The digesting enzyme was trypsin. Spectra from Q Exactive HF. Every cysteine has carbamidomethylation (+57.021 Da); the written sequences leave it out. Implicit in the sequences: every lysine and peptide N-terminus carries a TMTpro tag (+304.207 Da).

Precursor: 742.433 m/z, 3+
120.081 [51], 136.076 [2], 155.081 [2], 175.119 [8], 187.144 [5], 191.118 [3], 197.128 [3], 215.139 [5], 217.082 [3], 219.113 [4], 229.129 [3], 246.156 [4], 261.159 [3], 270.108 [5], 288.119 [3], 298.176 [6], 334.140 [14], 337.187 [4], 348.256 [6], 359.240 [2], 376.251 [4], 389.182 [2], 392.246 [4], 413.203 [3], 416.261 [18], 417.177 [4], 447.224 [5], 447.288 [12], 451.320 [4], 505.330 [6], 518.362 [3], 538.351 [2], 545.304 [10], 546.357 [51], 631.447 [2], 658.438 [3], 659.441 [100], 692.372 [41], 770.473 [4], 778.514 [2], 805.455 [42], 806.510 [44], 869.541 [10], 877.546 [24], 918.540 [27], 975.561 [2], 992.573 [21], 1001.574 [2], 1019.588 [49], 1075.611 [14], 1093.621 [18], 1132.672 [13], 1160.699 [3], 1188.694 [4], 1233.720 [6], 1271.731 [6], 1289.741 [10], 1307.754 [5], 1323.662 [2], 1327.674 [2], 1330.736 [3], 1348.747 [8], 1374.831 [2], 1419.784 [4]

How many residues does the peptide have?
A total of 18 residues.

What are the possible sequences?
AAVIFADTLTLLFEGIAR
ID confidence: 99%

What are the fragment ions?
120.081 immonium F; 175.119 y1; 187.144 int TL-CO; 191.118 int FA-CO; 197.128 int TL-H2O; 215.139 int TL; 217.082 int DT; 219.113 int FA; 229.129 y2-NH3; 246.156 y2; 261.159 int IF; 270.108 int ADT-H2O; 288.119 int ADT; 334.140 int FAD; 348.256 a1; 359.240 y3; 376.251 b1; 416.261 y4; 447.224 int IFAD; 447.288 b2; 518.362 a3; 545.304 y5; 546.357 b3; 631.447 a4; 659.441 b4; 692.372 y6; 778.514 a5; 805.455 y7; 806.510 b5; 877.546 b6; 918.540 y8; 992.573 b7; 1001.574 y9-H2O; 1019.588 y9; 1075.611 b8-H2O; 1093.621 b8; 1132.672 y10; 1188.694 b9-H2O; 1233.720 y11; 1289.741 b10-H2O; 1307.754 b10; 1330.736 y12-H2O; 1348.747 y12; 1419.784 y13

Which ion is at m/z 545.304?
The ion y5 accounts for m/z 545.304: the last 5 residues (EGIAR), charge 1+.

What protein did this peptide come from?
Conserved oligomeric Golgi complex subunit 4 (Cog4, A6IZ72), residues 264 to 281.

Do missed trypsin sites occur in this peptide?
It has none.

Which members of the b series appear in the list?
b1, b2, b3, b4, b5, b6, b7, b8 and b10.